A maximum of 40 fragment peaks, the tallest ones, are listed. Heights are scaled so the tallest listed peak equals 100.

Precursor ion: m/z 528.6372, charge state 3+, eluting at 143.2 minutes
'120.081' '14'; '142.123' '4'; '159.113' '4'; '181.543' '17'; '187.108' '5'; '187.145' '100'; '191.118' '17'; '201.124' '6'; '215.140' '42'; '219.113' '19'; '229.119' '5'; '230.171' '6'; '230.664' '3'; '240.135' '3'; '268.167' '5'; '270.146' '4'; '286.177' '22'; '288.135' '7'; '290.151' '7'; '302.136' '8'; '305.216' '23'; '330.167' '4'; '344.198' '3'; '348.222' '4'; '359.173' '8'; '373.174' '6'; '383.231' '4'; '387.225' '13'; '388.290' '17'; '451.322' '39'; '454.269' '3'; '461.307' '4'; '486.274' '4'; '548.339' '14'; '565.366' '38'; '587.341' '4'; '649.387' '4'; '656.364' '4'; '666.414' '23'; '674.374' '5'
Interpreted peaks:
451.322 → y1 +K(+304.21)
565.366 → y2 +N
666.414 → y3 +T
215.140 → b2 +TL
286.177 → b3 +A
548.339 → y2-17
649.387 → y3-17
268.167 → b3-18
486.274 → b5-18
187.145 → a2
159.113 → int SV-28
187.108 → int SV
191.118 → int AF-28
201.124 → int DL-28
219.113 → int AF
229.119 → int DL
290.151 → int AFA
302.136 → int SVD
330.167 → int DLT
373.174 → int ASVD
120.081 → F immonium
305.216 → whole tag
Match: TLAFASVDLTNK(+304.21) [0.80] or something else [0.20]
Measured neutral mass: 1582.890 Da

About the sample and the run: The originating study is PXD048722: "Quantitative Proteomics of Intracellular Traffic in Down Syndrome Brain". Sampled organism(s): Mus musculus. The sample: strain: Ts65Dn x B6C3F1 offspring; material: cerebral cortex synaptic fraction; extract: Triton-insoluble synaptic fraction. Digestion of the proteins employed trypsin. Instrument | Orbitrap Fusion.